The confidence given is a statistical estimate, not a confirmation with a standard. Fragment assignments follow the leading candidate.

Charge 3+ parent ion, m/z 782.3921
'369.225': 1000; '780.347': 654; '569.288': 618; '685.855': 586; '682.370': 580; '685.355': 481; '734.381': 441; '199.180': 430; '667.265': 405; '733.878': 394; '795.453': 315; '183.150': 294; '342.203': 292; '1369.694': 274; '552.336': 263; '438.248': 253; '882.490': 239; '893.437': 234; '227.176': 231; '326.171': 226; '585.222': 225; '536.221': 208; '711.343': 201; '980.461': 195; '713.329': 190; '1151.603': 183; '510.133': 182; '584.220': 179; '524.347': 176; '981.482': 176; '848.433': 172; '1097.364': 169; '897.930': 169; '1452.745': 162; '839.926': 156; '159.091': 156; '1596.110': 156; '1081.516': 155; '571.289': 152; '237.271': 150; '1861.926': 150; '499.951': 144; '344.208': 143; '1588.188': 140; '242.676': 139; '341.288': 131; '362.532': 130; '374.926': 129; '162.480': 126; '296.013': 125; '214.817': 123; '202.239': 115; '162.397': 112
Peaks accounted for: 159.09 is immonium W, 199.18 is a2, 227.18 is b2, 326.17 is internal IDP, 342.20 is b3, 369.23 is y3, 438.25 is y4-H3PO4, 524.35 is a5, 536.22 is y4, 552.34 is b5, 569.29 is y5-H3PO4, 667.27 is y5, 682.37 is y6-H3PO4, 713.33 is internal PISDWN, 780.35 is y6, 795.45 is y7-H3PO4, 848.43 is y15-H3PO4 2+, 882.49 is y8-H3PO4, 893.44 is y7, 980.46 is y8, 1081.52 is y9, 1452.75 is b13
Top candidate: LIDPLPISDWNTSLLMS[Phospho]PPR [0.99]
Elemental formula: C103H166N25O33PS
Monoisotopic mass: 2344.1538 Da
Bond coverage: 10 of 19
Order not fixed by the main ion series: P4-L5, P6-N11, P18-R20

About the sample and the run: The study covers Saccharomyces cerevisiae and Homo sapiens. Conditions of this sample: extract: phosphopeptides (Fe(III)-IMAC enrichment). The experiment used Orbitrap Fusion Lumos as its mass spectrometer.